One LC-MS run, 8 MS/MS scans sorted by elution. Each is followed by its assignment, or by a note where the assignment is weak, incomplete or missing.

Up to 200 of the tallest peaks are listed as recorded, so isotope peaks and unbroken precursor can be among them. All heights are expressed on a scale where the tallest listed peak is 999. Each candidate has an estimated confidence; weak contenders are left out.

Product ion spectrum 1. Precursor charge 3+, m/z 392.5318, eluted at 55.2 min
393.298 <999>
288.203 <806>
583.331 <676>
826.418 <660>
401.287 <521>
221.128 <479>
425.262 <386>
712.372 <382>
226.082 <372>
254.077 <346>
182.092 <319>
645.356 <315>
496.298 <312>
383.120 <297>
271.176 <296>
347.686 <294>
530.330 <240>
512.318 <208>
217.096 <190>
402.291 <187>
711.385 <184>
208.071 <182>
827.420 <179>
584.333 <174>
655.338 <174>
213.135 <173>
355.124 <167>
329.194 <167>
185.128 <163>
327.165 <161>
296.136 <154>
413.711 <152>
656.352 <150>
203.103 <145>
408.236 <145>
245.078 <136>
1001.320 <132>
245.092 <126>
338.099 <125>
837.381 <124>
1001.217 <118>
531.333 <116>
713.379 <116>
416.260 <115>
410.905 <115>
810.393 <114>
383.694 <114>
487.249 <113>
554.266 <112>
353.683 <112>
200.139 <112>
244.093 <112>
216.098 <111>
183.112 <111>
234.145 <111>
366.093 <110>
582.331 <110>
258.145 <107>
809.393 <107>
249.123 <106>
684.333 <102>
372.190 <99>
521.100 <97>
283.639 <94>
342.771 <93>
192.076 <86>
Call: TTFNQ(deam)SAHIR - likely or TTFN(deam)QSAHIR - unlikely
Organism: Chlorobaculum tepidum
Peaks accounted for (best match):
  203.103 b2
  213.135 y3²⁺
  271.176 y2-NH3
  288.203 y2
  296.136 internal SAH
  347.686 y6-H2O²⁺
  408.236 y3-NH3
  413.711 y7²⁺
  425.262 y3
  487.249 y8²⁺
  496.298 y4
  583.331 y5
  584.333 y5+i
  712.372 y6
  713.379 y6+i
  809.393 y7-NH3
  826.418 y7
  827.420 y7+i

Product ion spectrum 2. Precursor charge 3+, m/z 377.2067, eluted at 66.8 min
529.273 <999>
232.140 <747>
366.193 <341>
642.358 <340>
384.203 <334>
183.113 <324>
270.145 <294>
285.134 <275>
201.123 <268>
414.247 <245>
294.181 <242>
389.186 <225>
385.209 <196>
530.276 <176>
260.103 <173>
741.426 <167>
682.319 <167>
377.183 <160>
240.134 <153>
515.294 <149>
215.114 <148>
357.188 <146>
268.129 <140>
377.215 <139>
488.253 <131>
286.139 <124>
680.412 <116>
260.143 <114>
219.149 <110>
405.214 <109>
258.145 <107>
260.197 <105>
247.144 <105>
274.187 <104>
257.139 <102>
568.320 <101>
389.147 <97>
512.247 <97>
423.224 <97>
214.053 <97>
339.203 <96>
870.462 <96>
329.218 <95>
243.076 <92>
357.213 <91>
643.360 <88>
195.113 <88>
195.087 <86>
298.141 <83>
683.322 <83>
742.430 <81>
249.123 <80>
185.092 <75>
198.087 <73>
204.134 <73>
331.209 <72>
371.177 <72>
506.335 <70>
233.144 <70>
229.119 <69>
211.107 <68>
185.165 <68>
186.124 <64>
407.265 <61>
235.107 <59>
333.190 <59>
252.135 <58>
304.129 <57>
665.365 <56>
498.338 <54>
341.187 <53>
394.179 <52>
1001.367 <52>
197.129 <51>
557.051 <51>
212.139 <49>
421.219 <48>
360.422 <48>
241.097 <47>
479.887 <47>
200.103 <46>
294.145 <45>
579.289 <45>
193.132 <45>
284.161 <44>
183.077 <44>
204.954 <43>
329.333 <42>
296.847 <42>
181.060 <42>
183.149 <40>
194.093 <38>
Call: MKEVIDT(-h2o)VGR - probable
Calculated mass: 1128.5961 Da | Share of listed intensity explained: 37% | Organism: Chlorobaculum tepidum
Peaks accounted for:
  215.114 y2-NH3
  232.140 y2
  233.144 y2+i
  240.134 internal T(-h2o)VG
  260.143 b2
  298.141 internal DT(-h2o)V
  331.209 y3
  339.203 internal KEV-H2O
  357.213 internal KEV
  371.177 b3-H2O
  389.186 b3
  414.247 y4
  488.253 b4
  512.247 y5-NH3
  529.273 y5
  530.276 y5+i
  642.358 y6
  643.360 y6+i
  741.426 y7
  742.430 y7+i
  870.462 y8

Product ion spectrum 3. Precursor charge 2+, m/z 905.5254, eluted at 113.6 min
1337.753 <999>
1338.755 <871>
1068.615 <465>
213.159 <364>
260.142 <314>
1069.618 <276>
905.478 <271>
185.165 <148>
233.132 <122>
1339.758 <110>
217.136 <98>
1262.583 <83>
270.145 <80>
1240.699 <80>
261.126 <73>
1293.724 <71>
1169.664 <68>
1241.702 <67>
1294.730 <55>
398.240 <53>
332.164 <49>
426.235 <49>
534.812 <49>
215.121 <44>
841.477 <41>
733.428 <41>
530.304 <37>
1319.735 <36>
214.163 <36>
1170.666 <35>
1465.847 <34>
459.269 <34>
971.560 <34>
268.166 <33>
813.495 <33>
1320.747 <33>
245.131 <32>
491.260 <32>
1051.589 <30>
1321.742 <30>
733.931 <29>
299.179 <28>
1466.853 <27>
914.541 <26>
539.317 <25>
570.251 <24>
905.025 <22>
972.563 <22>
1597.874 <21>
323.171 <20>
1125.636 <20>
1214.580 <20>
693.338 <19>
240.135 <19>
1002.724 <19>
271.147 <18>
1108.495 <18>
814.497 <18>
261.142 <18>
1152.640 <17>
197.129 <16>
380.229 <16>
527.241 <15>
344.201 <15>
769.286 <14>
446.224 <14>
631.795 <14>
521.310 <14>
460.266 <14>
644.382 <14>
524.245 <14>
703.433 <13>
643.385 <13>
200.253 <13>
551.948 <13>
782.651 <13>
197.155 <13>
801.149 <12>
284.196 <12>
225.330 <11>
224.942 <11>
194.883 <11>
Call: VLMKPATPGTGLIAGGAVR picked at isotope +1 - confident
Calculated mass: 1808.0342 Da | Share of listed intensity explained: 78% | Organism: Chlorobaculum tepidum
Peaks accounted for:
  185.165 a2
  213.159 b2
  214.163 b2+i
  217.136 internal LM-CO
  245.131 internal LM
  260.142 internal MK
  270.145 internal PAT
  271.147 internal PAT+i
  284.196 internal GLI
  344.201 b3
  398.240 internal KPAT
  426.235 internal PGTGL
  459.269 y5
  530.304 y6
  534.812 y12²⁺
  539.317 internal PGTGLI
  643.385 y7
  733.428 y16²⁺
  733.931 y16²⁺+i
  813.495 y9
  814.497 y9+i
  905.025 precursor²⁺
  914.541 y10
  971.560 y11
  972.563 y11+i
  1051.589 y12-NH3
  1068.615 y12
  1069.618 y12+i
  1152.640 y13-NH3
  1169.664 y13
  1170.666 y13+i
  1240.699 y14
  1241.702 y14+i
  1319.735 y15-H2O
  1320.747 y15-H2O+i
  1321.742 y15-H2O+2i
  1337.753 y15
  1338.755 y15+i
  1339.758 y15+2i
  1465.847 y16
  1466.853 y16+i

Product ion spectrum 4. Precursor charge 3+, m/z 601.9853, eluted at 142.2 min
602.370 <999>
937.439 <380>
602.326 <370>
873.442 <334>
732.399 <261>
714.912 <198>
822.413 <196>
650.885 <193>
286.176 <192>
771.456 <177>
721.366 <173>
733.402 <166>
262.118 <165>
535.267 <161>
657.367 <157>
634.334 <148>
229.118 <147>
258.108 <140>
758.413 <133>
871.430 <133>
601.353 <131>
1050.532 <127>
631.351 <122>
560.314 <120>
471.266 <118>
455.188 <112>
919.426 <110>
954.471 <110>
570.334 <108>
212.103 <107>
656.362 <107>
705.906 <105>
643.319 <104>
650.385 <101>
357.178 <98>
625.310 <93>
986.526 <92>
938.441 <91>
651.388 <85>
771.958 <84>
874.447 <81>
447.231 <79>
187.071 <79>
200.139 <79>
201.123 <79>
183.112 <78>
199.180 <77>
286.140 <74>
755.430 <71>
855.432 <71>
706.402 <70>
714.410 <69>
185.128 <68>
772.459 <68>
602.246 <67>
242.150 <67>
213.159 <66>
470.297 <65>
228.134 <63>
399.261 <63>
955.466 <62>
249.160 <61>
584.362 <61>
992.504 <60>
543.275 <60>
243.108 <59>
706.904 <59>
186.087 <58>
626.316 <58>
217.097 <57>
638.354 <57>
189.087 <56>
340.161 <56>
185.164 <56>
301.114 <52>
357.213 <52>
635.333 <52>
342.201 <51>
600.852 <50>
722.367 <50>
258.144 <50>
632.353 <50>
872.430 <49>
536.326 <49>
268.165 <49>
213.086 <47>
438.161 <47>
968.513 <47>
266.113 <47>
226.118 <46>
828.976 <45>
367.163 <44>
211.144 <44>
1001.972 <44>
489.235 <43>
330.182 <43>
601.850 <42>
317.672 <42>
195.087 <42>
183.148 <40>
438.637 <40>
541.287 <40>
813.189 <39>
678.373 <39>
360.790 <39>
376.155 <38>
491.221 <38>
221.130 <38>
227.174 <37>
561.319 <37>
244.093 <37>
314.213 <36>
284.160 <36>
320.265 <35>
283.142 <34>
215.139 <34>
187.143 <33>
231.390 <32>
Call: HGFSLTLDTVTAINASR picked at isotope +1 - probable
Calculated mass: 1801.9323 Da | Share of listed intensity explained: 13% | Organism: Chlorobaculum tepidum
Peaks accounted for:
  195.087 b2
  447.231 y4
  560.314 y5
  561.319 y5+i
  625.310 b6-H2O
  626.316 b6-H2O+i
  631.351 y6
  632.353 y6+i
  643.319 b6
  732.399 y7
  733.402 y7+i
  871.430 b8
  872.430 b8+i
  954.471 b9-H2O
  955.466 b9-H2O+i

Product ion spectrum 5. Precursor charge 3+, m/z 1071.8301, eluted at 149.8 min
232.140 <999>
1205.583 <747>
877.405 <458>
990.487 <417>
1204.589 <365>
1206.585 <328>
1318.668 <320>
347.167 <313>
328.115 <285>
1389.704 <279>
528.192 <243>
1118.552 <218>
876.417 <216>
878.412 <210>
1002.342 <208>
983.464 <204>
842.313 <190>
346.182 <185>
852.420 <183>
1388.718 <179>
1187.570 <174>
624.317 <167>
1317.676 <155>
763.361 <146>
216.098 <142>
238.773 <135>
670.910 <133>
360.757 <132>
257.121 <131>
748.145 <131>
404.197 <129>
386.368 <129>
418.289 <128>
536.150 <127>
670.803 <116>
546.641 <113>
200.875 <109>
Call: SKGFGFVEMPDDAEANEAISQLNESSLN(deam)GR - probable
Calculated mass: 3212.4568 Da | Share of listed intensity explained: 66% | Organism: Chlorobaculum tepidum
Peaks accounted for:
  216.098 internal SQ
  232.140 y2
  328.115 internal PDD
  347.167 y3
  528.192 internal PDDAE
  624.317 b6
  763.361 y7
  852.420 b8
  877.405 y8
  878.412 y8+i
  983.464 b9
  990.487 y9
  1118.552 y10
  1187.570 y11-H2O
  1205.583 y11
  1206.585 y11+i
  1318.668 y12
  1389.704 y13

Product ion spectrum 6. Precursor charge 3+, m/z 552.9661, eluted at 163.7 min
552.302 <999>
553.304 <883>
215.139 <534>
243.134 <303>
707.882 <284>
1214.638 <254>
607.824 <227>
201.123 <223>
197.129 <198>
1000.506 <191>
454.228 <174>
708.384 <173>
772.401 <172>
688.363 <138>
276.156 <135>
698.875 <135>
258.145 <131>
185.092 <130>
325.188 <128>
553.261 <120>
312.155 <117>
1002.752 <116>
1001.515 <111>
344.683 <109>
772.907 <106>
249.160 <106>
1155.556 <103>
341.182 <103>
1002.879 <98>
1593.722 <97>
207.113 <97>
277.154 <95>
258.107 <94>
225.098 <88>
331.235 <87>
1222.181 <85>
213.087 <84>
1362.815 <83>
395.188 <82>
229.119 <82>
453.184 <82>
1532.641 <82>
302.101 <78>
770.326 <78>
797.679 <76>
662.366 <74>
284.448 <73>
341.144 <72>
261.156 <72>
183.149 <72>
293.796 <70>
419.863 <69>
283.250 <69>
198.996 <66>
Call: IETVTISNLFGEAIK and a sodium ion in place of a proton (+21.982 Da), position not fixed by the fragments - possible
Peaks accounted for:
  215.139 a2
  243.134 b2
  331.235 y3
  607.824 y11²⁺
  698.875 y13-H2O²⁺
  707.882 y13²⁺
  708.384 y13²⁺+i
  772.401 y14²⁺
  772.907 y14²⁺+i
  1000.506 y9
  1001.515 y9+i
  1214.638 y11

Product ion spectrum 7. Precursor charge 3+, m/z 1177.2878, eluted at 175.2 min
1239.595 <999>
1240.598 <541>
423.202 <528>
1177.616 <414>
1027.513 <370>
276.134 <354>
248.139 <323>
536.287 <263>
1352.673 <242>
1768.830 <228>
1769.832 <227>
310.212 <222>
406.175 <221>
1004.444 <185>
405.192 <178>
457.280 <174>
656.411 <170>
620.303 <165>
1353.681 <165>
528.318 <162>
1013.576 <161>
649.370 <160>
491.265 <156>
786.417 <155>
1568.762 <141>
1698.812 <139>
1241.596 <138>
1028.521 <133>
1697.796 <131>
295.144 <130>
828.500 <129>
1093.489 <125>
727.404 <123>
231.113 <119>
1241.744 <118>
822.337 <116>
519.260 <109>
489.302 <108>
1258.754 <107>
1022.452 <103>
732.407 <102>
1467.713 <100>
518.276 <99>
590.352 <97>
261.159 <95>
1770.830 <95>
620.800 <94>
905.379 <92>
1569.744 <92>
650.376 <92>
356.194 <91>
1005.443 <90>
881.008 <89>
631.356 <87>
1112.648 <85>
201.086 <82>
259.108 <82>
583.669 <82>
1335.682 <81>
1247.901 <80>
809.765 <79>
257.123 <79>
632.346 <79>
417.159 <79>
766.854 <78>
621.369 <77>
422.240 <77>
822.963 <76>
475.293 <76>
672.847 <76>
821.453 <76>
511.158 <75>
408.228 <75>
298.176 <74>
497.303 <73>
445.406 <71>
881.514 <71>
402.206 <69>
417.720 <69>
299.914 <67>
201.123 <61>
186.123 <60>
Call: QFFLITAKPVLFAANVAETDLPDGNEHTATVAK picked at isotope +1 - confident
Calculated mass: 3527.8300 Da | Share of listed intensity explained: 72% | Organism: Chlorobaculum tepidum
Peaks accounted for:
  201.086 internal AE
  201.123 y2-NH3
  248.139 a2
  257.123 internal AAN
  259.108 b2-NH3
  261.159 internal FL
  276.134 b2
  295.144 internal FF
  310.212 internal PVL
  356.194 internal AANV
  405.192 b3-H2O
  406.175 b3-NH3
  408.228 internal FFL
  417.159 internal AETD
  423.202 b3
  457.280 internal PVLF
  475.293 internal FLIT
  489.302 y5
  518.276 b4-H2O
  519.260 b4-NH3
  528.318 internal PVLFA
  536.287 b4
  590.352 y6
  620.303 y12²⁺
  620.800 y12²⁺+i
  621.369 b11-NH3²⁺
  631.356 b5-H2O
  632.346 b5-NH3
  649.370 b5
  650.376 b5+i
  727.404 y7
  732.407 b6-H2O
  821.453 b7
  822.963 b15-NH3²⁺
  881.008 b16²⁺
  881.514 b16²⁺+i
  1027.513 y10
  1028.521 y10+i
  1239.595 y12
  1240.598 y12+i
  1241.596 y12+2i
  1258.754 b11
  1352.673 y13
  1353.681 y13+i
  1467.713 y14
  1568.762 y15
  1697.796 y16
  1698.812 y16+i
  1768.830 y17
  1769.832 y17+i
  1770.830 y17+2i

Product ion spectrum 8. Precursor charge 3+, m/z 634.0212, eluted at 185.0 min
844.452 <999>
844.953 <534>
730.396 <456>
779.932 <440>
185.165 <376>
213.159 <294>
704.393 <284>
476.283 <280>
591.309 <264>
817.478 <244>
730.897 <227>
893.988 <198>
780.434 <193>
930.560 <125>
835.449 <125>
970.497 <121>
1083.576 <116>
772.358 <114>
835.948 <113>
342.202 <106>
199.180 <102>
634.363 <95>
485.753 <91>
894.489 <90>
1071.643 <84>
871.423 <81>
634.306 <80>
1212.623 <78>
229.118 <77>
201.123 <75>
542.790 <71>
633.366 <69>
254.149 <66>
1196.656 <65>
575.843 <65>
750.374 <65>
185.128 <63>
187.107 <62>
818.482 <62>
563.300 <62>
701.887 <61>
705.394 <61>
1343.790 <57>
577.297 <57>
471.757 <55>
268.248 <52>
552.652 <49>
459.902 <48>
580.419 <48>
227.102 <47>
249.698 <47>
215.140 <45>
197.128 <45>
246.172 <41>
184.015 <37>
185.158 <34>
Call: LVEVGHDVVILLDSITR + a sodium ion in place of a proton (+21.982 Da) (site open) - probable
Organism: Chlorobaculum tepidum
Peaks accounted for:
  185.165 a2
  197.128 internal IT-H2O
  201.123 internal SI
  213.159 b2
  215.140 internal IT
  229.118 internal VE
  342.202 b3
  476.283 y4
  485.753 b9²⁺
  563.300 y15³⁺
  591.309 y5
  701.887 y12²⁺
  704.393 y6
  705.394 y6+i
  730.396 y13²⁺
  730.897 y13²⁺+i
  772.358 b7
  779.932 y14²⁺
  780.434 y14²⁺+i
  817.478 y7
  818.482 y7+i
  835.449 y15-H2O²⁺
  835.948 y15-H2O²⁺+i
  844.452 y15²⁺
  844.953 y15²⁺+i
  871.423 b8
  893.988 y16²⁺
  894.489 y16²⁺+i
  930.560 y8
  970.497 b9
  1083.576 b10
  1196.656 b11

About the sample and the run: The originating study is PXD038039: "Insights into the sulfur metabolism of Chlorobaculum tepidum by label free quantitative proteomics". In terms of species, the sample is from Chlorobaculum tepidum TLS. Conditions of this sample: material: whole cell lysate; time: 20 hours post incubation. The proteins underwent trypsin digestion. Ion dissociation was performed by HCD.